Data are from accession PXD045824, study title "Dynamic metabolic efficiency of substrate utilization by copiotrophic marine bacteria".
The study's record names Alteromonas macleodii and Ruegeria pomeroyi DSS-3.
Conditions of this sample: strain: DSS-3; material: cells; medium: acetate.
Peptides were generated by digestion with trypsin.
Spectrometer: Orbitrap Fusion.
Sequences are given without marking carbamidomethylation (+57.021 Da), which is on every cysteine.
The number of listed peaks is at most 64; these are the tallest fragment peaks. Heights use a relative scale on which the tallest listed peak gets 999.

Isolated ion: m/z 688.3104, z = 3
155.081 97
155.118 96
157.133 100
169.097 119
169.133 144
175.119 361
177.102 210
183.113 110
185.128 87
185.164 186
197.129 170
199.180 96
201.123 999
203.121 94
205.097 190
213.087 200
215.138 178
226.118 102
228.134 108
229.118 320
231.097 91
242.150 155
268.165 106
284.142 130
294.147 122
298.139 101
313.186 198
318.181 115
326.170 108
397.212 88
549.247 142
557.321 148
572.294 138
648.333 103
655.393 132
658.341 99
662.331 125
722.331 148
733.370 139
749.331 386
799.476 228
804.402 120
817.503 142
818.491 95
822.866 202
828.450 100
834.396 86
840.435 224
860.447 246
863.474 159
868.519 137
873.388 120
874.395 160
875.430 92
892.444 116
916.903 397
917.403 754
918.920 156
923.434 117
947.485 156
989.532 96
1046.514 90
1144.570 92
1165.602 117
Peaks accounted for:
y2 +M(ox)K 294.147
y6 722.331
y8 +GL 892.444
b2 +GF 205.097
b3 +L 318.181
y6-CH4SO 658.341
y8-CH4SO 828.450
a2 177.102
ID: GFLADCTDYQGLDEALM(ox)K, strong
PTMs: oxidation on M17
Chemical formula: C88H135N21O32S2
Calculated monoisotopic mass: 2061.9023 Da
Mass error: +3.4 ppm
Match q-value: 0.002
Source protein: Tyrosine--tRNA ligase (tyrS, Q5LQK5)
Residues: 17-34
Order not fixed by the main ion series: G1-F2, A4-Q10, G11-L12, D13-L16, M17-K18